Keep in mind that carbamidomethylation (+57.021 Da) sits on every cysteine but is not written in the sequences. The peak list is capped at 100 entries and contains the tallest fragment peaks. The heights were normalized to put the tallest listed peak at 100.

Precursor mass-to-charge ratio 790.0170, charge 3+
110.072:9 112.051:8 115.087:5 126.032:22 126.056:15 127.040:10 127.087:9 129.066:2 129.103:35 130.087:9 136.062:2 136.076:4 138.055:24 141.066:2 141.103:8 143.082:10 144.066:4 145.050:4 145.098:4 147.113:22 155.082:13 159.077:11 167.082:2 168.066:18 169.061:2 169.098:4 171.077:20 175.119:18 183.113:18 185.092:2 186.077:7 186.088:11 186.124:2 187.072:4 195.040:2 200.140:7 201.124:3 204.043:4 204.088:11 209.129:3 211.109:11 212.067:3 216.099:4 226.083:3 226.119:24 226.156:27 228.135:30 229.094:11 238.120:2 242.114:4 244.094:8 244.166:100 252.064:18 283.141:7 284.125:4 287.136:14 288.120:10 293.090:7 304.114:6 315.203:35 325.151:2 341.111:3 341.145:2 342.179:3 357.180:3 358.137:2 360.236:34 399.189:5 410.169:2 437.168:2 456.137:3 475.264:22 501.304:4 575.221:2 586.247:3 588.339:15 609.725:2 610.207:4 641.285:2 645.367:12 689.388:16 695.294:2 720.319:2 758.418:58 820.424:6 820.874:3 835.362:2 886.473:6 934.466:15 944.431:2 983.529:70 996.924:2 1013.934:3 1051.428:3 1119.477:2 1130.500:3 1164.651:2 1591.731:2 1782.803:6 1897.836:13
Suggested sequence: INNEDLNNNNQENMTSSVAPK with a sodium ion in place of a proton (+21.982 Da) (unlocalised) (90%)
Peak identities: 129.103 y1-H2O | 130.087 y1-NH3 | 147.113 y1 | 200.140 a2 | 211.109 b2-NH3 | 226.156 y2-H2O | 228.135 b2 | 244.166 y2 | 315.203 y3 | 325.151 b3-NH3 | 342.179 b3 | 358.137 int(NNE) | 501.304 y5 | 586.247 b5 | 588.339 y6 | 689.388 y7 | 820.424 y8 | 835.362 y15 2+ | 934.466 y9 | 1013.934 y18 2+ | 1119.477 y20-NH3 2+ | 1782.803 y16 | 1897.836 y17

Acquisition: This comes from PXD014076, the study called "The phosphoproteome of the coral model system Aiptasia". In terms of species, the sample is from Exaiptasia diaphana. The sample: material: whole anemones; extract: TiO2 phosphopeptide enrichment after high pH fractionation. Protease for the digest: trypsin. Fragment m/z values are singly charged equivalents where a charge could be assigned, and as recorded otherwise.